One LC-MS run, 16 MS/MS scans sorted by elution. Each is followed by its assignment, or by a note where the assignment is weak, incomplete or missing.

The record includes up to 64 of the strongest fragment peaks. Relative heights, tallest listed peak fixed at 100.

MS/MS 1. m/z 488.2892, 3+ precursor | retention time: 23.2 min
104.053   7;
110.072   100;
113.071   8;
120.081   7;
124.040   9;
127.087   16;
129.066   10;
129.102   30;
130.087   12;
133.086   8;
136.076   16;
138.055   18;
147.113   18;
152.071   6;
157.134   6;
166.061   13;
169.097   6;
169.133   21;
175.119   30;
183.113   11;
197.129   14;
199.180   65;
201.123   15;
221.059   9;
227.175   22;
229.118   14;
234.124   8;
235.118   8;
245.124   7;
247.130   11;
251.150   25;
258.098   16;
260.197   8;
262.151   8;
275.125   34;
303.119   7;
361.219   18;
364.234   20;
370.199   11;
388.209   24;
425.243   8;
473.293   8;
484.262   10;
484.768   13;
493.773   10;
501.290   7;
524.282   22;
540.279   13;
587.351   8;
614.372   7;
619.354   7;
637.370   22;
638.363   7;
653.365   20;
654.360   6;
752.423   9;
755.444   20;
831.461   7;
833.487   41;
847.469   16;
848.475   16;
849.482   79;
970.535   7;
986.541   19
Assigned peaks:
- 175.12: y1 +R
- 262.15: y2 +S
- 361.22: y3 +V
- 524.28: y4 +Y
- 637.37: y5 +I
- 849.48: y7 +P(+15.99)V
- 425.24: y7²⁺
- 986.54: y8 +H
- 493.77: y8²⁺
- 227.18: b2 +IL
- 614.37: b5 +IHH
- 245.12: y2-NH3
- 619.35: y5-H2O
- 484.77: y8-H2O²⁺
- 199.18: a2
- 247.13: internal HH-CO
- 251.15: internal IH
- 275.13: internal HH
- 364.23: internal LIH
- 388.21: internal IHH
- 501.29: internal LIHH
- 110.07: H immonium
- 136.08: Y immonium
Match: ILIHHP(+15.99)VIYVSR (possible, 55%); alternatively something else (possible, 45%)

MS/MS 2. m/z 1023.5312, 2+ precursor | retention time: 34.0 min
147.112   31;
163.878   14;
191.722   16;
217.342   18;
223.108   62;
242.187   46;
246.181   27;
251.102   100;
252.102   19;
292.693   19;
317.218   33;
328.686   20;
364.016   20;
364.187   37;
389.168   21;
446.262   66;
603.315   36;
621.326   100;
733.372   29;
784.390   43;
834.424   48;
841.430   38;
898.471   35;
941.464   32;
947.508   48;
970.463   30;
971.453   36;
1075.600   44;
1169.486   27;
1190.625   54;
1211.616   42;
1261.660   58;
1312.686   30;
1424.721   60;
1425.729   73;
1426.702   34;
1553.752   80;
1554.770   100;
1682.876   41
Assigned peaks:
- 147.11: y1 +K
- 246.18: y2 +V
- 317.22: y3 +A
- 446.26: y4 +E
- 733.37: y7 +TAD
- 834.42: y8 +T
- 947.51: y9 +L
- 1075.60: y10 +K
- 1190.63: y11 +D
- 1261.66: y12 +A
- 1424.72: y13 +Y
- 1553.75: y14 +E
- 841.43: y15²⁺ +K
- 251.10: b2 +SY
- 364.19: b3 +L
- 621.33: b5 +KE
- 784.39: b6 +Y
- 970.46: b8 +AD
- 1211.62: b10 +KL
- 1312.69: b11 +T
- 603.32: b5-H2O
- 941.46: b17-NH3²⁺
- 223.11: a2
- 242.19: internal LK
- 389.17: internal TTAD
- 1425.73: y13+i
Match: SYLKEYADKLTTADEAVK isolated at M+1 (confident, 99%)
Intensity explained: 76% | Protein: Butyryl-CoA:acetate CoA-transferase (HMP0721_2252, E6MJR7) | Protein positions: 2-19 | Organism: Pseudoramibacter alactolyticus

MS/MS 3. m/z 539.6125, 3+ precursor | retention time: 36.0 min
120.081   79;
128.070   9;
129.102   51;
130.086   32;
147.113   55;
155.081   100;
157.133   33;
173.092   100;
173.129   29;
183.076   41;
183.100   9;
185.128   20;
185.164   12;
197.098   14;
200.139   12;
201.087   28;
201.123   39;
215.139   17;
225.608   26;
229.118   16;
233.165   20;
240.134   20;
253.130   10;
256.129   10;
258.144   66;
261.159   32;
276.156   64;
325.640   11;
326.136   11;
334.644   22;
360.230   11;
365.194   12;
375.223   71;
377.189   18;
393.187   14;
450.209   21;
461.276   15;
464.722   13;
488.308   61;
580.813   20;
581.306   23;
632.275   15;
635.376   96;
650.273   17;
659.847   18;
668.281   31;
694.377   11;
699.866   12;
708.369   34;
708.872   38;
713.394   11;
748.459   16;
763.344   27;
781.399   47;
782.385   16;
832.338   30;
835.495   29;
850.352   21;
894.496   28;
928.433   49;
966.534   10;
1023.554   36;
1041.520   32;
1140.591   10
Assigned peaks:
- 147.11: y1 +K
- 276.16: y2 +E
- 375.22: y3 +V
- 488.31: y4 +L
- 635.38: y5 +F
- 748.46: y6 +I
- 835.50: y7 +S
- 966.53: y8 +M
- 1023.55: y9 +G
- 580.81: y10²⁺ +H
- 659.85: y12²⁺ +GT
- 708.37: y13²⁺ +P
- 201.09: b2 +EA
- 129.10: y1-H2O
- 130.09: y1-NH3
- 258.14: y2-H2O
- 183.08: b2-H2O
- 632.28: b7-H2O
- 850.35: b9-H2O
- 173.09: a2
- 155.08: internal PG
- 173.13: internal SI-CO
- 201.12: internal SI
- 229.12: internal VE
- 233.17: internal IF-CO
- 256.13: internal PGT
- 261.16: internal IF
- 360.23: internal FLV
- 393.19: internal PGTH
- 450.21: internal PGTHG
- 461.28: internal SIFL
- 120.08: F immonium
- 708.87: y13²⁺+i
Match: EAPGTHGMSIFLVEK isolated at M+1 (confident, 99%)
Intensity explained: 68% | Protein: Acyl-CoA dehydrogenase, C-terminal domain protein (HMP0721_1528, E6MHP3) | Protein positions: 173-187 | Organism: Pseudoramibacter alactolyticus

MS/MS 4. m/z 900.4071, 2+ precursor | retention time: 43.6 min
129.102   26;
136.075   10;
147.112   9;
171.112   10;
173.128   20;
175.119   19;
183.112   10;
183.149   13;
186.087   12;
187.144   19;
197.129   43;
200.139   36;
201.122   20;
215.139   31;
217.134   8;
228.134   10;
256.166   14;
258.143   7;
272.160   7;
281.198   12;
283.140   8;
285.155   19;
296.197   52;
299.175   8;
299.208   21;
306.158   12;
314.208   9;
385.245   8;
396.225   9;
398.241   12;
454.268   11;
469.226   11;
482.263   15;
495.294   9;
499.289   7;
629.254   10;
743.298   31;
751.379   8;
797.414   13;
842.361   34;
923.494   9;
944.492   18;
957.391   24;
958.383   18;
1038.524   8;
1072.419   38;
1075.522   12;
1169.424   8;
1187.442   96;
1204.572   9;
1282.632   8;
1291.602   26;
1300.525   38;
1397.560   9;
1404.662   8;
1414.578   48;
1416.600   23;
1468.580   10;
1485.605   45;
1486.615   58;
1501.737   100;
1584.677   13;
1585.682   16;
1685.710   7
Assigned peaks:
- 175.12: y1 +R
- 306.16: y2 +M
- 469.23: y3 +Y
- 629.25: y4 +C(+57.02)
- 743.30: y5 +N
- 842.36: y6 +V
- 957.39: y7 +D
- 1072.42: y8 +D
- 1187.44: y9 +D
- 1300.53: y10 +L
- 1414.58: y11 +N
- 1485.61: y12 +A
- 1584.68: y13 +V
- 1685.71: y14 +T
- 215.14: b2 +IT
- 314.21: b3 +V
- 385.25: b4 +A
- 499.29: b5 +N
- 1169.42: y9-H2O
- 1397.56: y11-NH3
- 1468.58: y12-NH3
- 197.13: b2-H2O
- 296.20: b3-H2O
- 482.26: b5-NH3
- 1038.52: b10-H2O
- 187.14: a2
- 171.11: internal VA
- 173.13: internal TV-CO
- 183.11: internal TV-H2O
- 186.09: internal AN
- 200.14: internal NL-CO
- 201.12: internal TV
- 228.13: internal NL
- 272.16: internal TVA
- 285.16: internal VAN
- 398.24: internal VANL
- 136.08: Y immonium
- 1486.62: y12+i
- 1585.68: y13+i
Match: ITVANLDDDVNC(+57.02)YMR isolated at M+1 (confident, 99%)
Intensity explained: 68% | Protein: Pyridine nucleotide-disulfide oxidoreductase (HMP0721_2297, E6MJW2) | Protein positions: 348-362 | Organism: Pseudoramibacter alactolyticus

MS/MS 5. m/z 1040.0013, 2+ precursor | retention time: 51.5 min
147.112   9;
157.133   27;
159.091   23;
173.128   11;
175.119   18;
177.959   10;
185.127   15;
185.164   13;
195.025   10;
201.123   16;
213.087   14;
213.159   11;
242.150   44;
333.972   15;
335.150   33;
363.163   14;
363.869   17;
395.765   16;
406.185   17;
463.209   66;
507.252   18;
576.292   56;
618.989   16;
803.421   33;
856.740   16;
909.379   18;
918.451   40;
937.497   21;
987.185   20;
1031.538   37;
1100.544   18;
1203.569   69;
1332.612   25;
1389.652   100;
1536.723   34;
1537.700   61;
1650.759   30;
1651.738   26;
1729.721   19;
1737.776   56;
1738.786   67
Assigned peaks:
- 175.12: y1 +R
- 335.15: y2 +C(+57.02)
- 406.19: y3 +A
- 463.21: y4 +G
- 576.29: y5 +L
- 803.42: y7 +NI
- 918.45: y8 +D
- 1031.54: y9 +I
- 1203.57: y11 +GD
- 1332.61: y12 +E
- 1536.72: y14 +FG
- 1650.76: y15 +N
- 1737.78: y16 +S
- 185.13: b2 +AI
- 242.15: b3 +G
- 1389.65: b14
- 157.13: a2
- 1738.79: y16+i
Match: AIGVSNFGEGDIDNILGAC(+57.02)R isolated at M+1 (probable, 85%); alternatively AIGVSN(+0.98)FGEGDIDNILGAC(+57.02)R (unlikely, 10%)
Intensity explained: 65% | Protein: Oxidoreductase, aldo/keto reductase family protein (HMP0721_2386, E6MK50) | Protein positions: 155-174 | Organism: Pseudoramibacter alactolyticus

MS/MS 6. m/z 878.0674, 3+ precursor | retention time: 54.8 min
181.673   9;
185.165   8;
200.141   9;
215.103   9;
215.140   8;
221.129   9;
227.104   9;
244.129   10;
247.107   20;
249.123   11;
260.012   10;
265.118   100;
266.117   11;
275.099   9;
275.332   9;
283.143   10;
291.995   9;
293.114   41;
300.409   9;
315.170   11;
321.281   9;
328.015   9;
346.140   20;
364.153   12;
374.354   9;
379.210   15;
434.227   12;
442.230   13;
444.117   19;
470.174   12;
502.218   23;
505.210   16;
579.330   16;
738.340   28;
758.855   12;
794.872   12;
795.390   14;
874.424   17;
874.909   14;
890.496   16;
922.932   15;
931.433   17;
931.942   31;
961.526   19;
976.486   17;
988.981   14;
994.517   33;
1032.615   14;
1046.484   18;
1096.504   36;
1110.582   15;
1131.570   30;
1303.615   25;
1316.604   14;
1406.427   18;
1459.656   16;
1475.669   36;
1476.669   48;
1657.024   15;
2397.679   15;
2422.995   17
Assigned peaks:
- 379.21: y3 +GFR
- 579.33: y5 +SI
- 994.52: y9
- 1131.57: y10 +H
- 1303.62: y12 +GD
- 1475.67: y14 +GD
- 738.34: y14²⁺
- 794.87: y15²⁺ +I
- 931.43: y18²⁺ +DSA
- 293.11: b2 +EY
- 922.93: y18-NH3²⁺
- 275.10: b2-H2O
- 265.12: a2
- 315.17: internal NLS
- 346.14: internal FTD-H2O
- 364.15: internal FTD
- 931.94: y18²⁺+i
- 1476.67: y14+i
Match: EYFTDLDSAIGDGDHGMNLSIGFR isolated at M+2 (probable, 90%)
Intensity explained: 46% | Protein: phosphoenolpyruvate--glycerone phosphotransferase (dhaL, E6MG44) | Protein positions: 26-49 | Organism: Pseudoramibacter alactolyticus

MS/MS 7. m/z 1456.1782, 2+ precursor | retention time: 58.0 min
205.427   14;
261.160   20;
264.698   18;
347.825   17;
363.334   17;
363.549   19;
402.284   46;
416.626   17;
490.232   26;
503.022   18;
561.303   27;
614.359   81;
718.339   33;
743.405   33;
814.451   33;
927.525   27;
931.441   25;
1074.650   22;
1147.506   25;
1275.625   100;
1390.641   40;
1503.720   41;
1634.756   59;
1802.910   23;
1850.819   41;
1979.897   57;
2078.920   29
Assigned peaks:
- 402.28: y3 +KVR
- 614.36: y5 +PD
- 743.41: y6 +E
- 814.45: y7 +A
- 927.53: y8 +L
- 1275.63: y11 +GMC(+57.02)
- 1390.64: y12 +D
- 1503.72: y13 +L
- 1634.76: y14 +M
- 1850.82: y16 +SE
- 1979.90: y17 +E
- 2078.92: y18 +V
- 261.16: b2 +FI
- 490.23: b4 +ND
- 718.34: b6 +VE
- 931.44: b8 +NV
- 1147.51: b10 +ES
Match: FINDVENVESEMLDGMC(+57.02)LAEPDKVR isolated at M+1 (confident, 99%)
Intensity explained: 79% | Protein: phosphoenolpyruvate--glycerone phosphotransferase (dhaK, E6MJW8) | Protein positions: 4-28 | Organism: Pseudoramibacter alactolyticus

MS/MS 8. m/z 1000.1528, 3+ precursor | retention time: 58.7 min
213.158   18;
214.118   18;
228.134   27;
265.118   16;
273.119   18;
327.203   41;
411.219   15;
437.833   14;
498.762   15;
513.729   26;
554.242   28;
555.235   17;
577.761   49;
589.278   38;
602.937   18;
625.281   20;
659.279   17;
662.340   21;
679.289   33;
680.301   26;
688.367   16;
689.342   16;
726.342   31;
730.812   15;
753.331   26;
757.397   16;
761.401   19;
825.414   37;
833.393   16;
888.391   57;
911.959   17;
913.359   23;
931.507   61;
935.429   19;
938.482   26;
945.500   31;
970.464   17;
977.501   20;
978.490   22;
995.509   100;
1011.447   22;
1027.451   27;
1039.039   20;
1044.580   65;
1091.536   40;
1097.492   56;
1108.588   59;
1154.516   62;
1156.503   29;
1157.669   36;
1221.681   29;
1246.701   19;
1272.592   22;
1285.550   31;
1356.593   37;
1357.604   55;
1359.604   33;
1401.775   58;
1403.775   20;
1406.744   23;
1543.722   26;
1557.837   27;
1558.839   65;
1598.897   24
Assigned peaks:
- 589.28: y5
- 726.34: y6 +H
- 825.41: y7 +V
- 938.48: y8 +I
- 995.51: y9 +G
- 1108.59: y10 +L
- 1221.68: y11 +L
- 1406.74: y13 +NA
- 554.24: b5
- 625.28: b6 +A
- 753.33: b7 +Q
- 913.36: b8 +C(+57.02)
- 513.73: b9²⁺ +L
- 1097.49: b10 +A
- 1154.52: b11 +G
- 577.76: b11²⁺
- 1285.55: b12 +M
- 1356.59: b13 +A
- 888.39: b17²⁺
- 662.34: y6-CH4SO
- 977.50: y9-H2O
- 978.49: y9-NH3
- 273.12: internal SNA
- 1357.60: b13+i
Match: AVMHDAQC(+57.02)LAGMAFSNALLGIVHSM(+15.99)AHK isolated at M+2 (probable, 85%); alternatively AVMHDAQC(+57.02)LAGMAFSNALLGIVHSMAH(+15.99)K isolated at M+2 (unlikely, 15%)
Intensity explained: 46% | Protein: Alcohol dehydrogenase, iron-dependent (HMP0721_2053, E6MJ68) | Protein positions: 245-272 | Organism: Pseudoramibacter alactolyticus

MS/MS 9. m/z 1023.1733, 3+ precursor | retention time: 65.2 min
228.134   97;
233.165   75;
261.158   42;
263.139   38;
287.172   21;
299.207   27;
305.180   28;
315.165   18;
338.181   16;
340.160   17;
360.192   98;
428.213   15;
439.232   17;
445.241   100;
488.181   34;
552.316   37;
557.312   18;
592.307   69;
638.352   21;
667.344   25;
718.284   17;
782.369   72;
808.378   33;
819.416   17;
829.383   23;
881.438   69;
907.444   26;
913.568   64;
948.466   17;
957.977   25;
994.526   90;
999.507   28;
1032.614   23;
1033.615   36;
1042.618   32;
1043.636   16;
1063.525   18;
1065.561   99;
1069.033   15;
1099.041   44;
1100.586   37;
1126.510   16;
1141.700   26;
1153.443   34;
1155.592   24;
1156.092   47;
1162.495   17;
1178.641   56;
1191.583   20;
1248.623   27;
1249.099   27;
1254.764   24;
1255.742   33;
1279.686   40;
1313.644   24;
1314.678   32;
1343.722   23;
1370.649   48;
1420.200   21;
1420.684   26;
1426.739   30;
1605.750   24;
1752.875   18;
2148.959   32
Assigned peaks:
- 261.16: y2 +NK
- 445.24: y4 +PS
- 592.31: y5 +F
- 808.38: y7 +TD
- 907.44: y8 +V
- 1063.53: y19²⁺
- 1099.04: y20²⁺ +A
- 1155.59: y21²⁺ +L
- 1248.62: y23²⁺ +DA
- 1370.65: y25²⁺ +DE
- 1420.20: y26²⁺ +V
- 228.13: b3 +GGL
- 428.21: y4-NH3
- 1156.09: y21²⁺+i
Match: GGLVDEDALAEALESDRLAAYVTDFPSNK isolated at M+1 (probable, 90%)
Intensity explained: 27% | Protein: D-3-phosphoglycerate dehydrogenase (pdxB, E6MGE4) | Protein positions: 232-260 | Organism: Pseudoramibacter alactolyticus

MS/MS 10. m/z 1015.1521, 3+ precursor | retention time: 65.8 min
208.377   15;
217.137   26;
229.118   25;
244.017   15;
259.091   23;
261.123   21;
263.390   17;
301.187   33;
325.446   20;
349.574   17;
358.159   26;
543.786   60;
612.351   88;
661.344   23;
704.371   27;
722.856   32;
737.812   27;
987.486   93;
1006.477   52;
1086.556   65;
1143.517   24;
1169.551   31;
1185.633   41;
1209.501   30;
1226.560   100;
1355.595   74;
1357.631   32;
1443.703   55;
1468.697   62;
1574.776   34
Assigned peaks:
- 704.37: y6
- 1006.48: y9 +C(+57.02)AA
- 1169.55: y10 +Y
- 1226.56: y11 +G
- 1355.60: y12 +E
- 1468.70: y13 +L
- 612.35: b5
- 987.49: b8 +PYD
- 1086.56: b9 +V
- 543.79: b9²⁺
- 1185.63: b10 +V
- 1443.70: b12 +EE
- 1574.78: b13 +M
- 229.12: internal VE
- 259.09: internal EE
- 261.12: internal PY
- 358.16: internal VEE
Match: RLINDPYDVVEEMLEGYC(+57.02)AAHASYVK isolated at M+1 (probable, 90%)
Intensity explained: 74% | Protein: DAK1 domain protein (HMP0721_0976, E6MG43) | Protein positions: 5-30 | Organism: Pseudoramibacter alactolyticus

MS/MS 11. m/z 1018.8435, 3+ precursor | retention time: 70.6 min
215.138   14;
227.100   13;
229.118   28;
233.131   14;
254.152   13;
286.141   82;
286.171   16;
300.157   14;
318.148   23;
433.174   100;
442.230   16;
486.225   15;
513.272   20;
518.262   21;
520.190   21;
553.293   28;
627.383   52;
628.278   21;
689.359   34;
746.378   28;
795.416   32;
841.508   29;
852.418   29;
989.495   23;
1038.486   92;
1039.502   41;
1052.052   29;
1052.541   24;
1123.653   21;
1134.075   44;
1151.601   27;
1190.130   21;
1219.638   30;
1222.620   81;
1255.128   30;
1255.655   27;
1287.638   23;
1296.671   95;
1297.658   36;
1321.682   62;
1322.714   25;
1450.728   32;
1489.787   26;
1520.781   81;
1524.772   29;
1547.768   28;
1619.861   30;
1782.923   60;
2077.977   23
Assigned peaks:
- 795.42: y6
- 1038.49: y9 +GAD
- 1151.60: y10 +I
- 1222.62: y11 +A
- 1321.68: y12 +V
- 1520.78: y14 +AQ
- 1619.86: y15 +V
- 1782.92: y16 +Y
- 229.12: b2 +DL
- 286.14: b3 +G
- 433.17: b4 +M(+15.99)
- 553.29: b6-CH4SO
- 318.15: internal LGM(+15.99)
Match: DLGM(+15.99)IAATYGYVYVAQVAIGADKNQFMK isolated at M+1 (probable, 90%)
Intensity explained: 43% | Protein: Pyruvate:ferredoxin oxidoreductase (nifJ, E6MEU9) | Protein positions: 1034-1061 | Organism: Pseudoramibacter alactolyticus

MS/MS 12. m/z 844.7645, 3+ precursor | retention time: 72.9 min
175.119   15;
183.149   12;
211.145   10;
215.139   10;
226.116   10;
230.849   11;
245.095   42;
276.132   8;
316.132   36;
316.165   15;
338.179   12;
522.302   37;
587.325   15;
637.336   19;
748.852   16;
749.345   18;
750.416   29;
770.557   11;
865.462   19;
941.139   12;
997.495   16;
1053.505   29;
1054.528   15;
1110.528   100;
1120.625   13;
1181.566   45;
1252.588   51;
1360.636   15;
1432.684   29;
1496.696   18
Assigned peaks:
- 175.12: y1 +R
- 338.18: y2 +Y
- 522.30: y4 +AI
- 637.34: y5 +D
- 750.42: y6 +I
- 1053.51: y9 +GMD
- 1110.53: y10 +G
- 1181.57: y11 +A
- 1252.59: y12 +A
- 1496.70: y14 +PM(+15.99)
- 748.85: y14²⁺
- 1432.68: y14-CH4SO
- 316.17: b3-H2O
- 183.15: internal LP-CO
- 211.15: internal LP
- 245.10: internal PM(+15.99)
- 316.13: internal PM(+15.99)A
Match: FSVFTAVGLLPM(+15.99)AAGGMDIDAIYR isolated at M+1 (likely, 65%); alternatively FSVFTAVGLLP(+15.99)MAAGGMDIDAIYR isolated at M+1 (unlikely, 20%)
Protein: Glucose-6-phosphate isomerase (pgi, E6ME30) | Protein positions: 203-226 | Organism: Pseudoramibacter alactolyticus

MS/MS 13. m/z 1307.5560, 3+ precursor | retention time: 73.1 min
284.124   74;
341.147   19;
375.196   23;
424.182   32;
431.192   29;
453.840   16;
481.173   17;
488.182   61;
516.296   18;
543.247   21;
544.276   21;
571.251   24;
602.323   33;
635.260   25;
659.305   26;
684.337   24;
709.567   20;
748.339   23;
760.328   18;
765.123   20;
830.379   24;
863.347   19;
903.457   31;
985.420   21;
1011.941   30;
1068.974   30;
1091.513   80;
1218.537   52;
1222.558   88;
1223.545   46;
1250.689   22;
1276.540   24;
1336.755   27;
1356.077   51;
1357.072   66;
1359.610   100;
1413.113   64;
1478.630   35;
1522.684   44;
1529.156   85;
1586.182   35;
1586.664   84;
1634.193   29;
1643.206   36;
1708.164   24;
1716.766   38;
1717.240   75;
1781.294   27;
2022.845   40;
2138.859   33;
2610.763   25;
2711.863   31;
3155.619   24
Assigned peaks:
- 375.20: y3 +AER
- 602.32: y5 +NI
- 903.46: y8 +TAE
- 1091.51: y10 +GM
- 1222.56: y11 +M
- 1359.61: y12 +H
- 1522.68: y13 +Y
- 830.38: y14²⁺ +H
- 2022.85: y17 +TFN(+0.98)
- 1011.94: y17²⁺
- 1276.54: y22²⁺
- 1413.11: y24²⁺ +IC(+57.02)
- 1478.63: y25²⁺ +M
- 1529.16: y26²⁺ +T
- 1586.66: y27²⁺ +D
- 1643.21: y28²⁺ +L
- 1716.77: y29²⁺ +F
- 488.18: b5
- 635.26: b6 +F
- 748.34: b7 +L
- 863.35: b8 +D
- 1634.19: y28-H2O²⁺
- 424.18: b5-CH4SO
- 571.25: b6-CH4SO
- 684.34: b7-CH4SO
- 1708.16: b30-NH3²⁺
- 284.12: internal PGE
- 341.15: internal GPGE
- 431.19: internal PGEF
- 544.28: internal PGEFL
- 659.31: internal PGEFLD
Match: M(+15.99)GPGEFLDTMIC(+57.02)DGLEDTFN(+0.98)HYHMGMTAENIAER isolated at M+1 (probable, 90%)
Intensity explained: 65% | Protein: Acetyl-CoA acetyltransferase (HMP0721_1667, E6MHW2) | Protein positions: 140-173 | Organism: Pseudoramibacter alactolyticus

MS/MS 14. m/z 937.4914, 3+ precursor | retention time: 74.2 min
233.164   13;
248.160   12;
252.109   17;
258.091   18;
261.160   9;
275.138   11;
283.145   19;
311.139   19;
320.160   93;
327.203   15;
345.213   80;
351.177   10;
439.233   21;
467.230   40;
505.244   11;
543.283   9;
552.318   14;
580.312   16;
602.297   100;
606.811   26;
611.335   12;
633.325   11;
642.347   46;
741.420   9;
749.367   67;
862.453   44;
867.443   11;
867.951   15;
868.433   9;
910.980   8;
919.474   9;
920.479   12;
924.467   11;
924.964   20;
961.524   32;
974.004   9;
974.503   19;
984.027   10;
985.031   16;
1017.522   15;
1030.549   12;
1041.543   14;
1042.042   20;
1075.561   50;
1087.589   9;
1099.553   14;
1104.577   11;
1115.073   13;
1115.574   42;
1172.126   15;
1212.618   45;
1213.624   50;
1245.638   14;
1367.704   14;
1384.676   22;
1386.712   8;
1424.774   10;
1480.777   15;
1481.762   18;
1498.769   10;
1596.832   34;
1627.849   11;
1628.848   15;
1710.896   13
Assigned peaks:
- 248.16: y2 +TK
- 345.21: y3 +P
- 505.24: y4 +C(+57.02)
- 602.30: y5 +P
- 749.37: y6 +F
- 862.45: y7 +I
- 961.52: y8 +V
- 1075.56: y9 +N
- 1424.77: y12 +LVH
- 984.03: y17²⁺
- 1041.54: y18²⁺ +D
- 1115.07: y19²⁺ +F
- 320.16: b3 +GVY
- 467.23: b4 +F
- 580.31: b5 +I
- 1099.55: b9
- 1212.62: b10 +I
- 606.81: b10²⁺
- 1384.68: b12 +GD
- 1596.83: b14 +LV
- 867.44: b15²⁺ +H
- 924.47: b16²⁺ +N
- 974.00: b17²⁺ +V
- 1030.55: b18²⁺ +I
- 327.20: y3-H2O
- 910.98: y16-H2O²⁺
- 1367.70: y23-NH3²⁺
- 439.23: a4
- 552.32: a5
- 233.16: internal FI-CO
- 252.11: internal HN
- 258.09: internal PC(+57.02)
- 261.16: internal FI
- 283.15: internal YF-CO
- 311.14: internal YF
- 351.18: internal VHN
- 867.95: b15²⁺+i
- 924.96: b16²⁺+i
- 974.50: b17²⁺+i
- 1042.04: y18²⁺+i
- 1115.57: y19²⁺+i
- 1213.62: b10+i
Match: GVYFIFDKEIGDLVHNVIFPC(+57.02)PTK isolated at M+2 (confident, 99%)
Intensity explained: 79% | Protein: FAD dependent oxidoreductase (HMP0721_2298, E6MJW3) | Protein positions: 245-268 | Organism: Pseudoramibacter alactolyticus

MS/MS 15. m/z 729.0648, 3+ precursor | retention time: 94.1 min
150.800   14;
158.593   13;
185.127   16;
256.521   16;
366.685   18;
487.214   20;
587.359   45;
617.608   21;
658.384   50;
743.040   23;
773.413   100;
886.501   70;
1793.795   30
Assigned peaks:
- 587.36: y5
- 658.38: y6 +A
- 773.41: y7 +D
- 886.50: y8 +L
- 185.13: internal AL
Match: GIC(+57.02)GSGIIDAVAALLDAGLLER isolated at M+1 (possible, 60%); alternatively something else (possible, 40%)

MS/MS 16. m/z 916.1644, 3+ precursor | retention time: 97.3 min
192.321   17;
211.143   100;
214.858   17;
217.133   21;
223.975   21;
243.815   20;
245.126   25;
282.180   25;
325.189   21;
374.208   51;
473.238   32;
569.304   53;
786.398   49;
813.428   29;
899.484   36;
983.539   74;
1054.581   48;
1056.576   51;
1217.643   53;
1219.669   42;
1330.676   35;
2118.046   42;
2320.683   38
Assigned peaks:
- 569.30: y5
- 813.43: y7 +ML
- 983.54: y9 +GI
- 1054.58: y10 +A
- 1217.64: y11 +Y
- 282.18: internal IAP
- 374.21: internal PLY
- 473.24: internal PFID
Match: AIAPLYPFIDAELLYAGIMLHDLGK isolated at M+2 (possible, 60%); alternatively something else (possible, 40%)

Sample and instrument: The study covers Anaerostipes caccae and Pseudoramibacter alactolyticus. The sample: material: cells; time: mid-exponential phase. Cleaved with trypsin. Instrument: Q Exactive (fragmentation by HCD).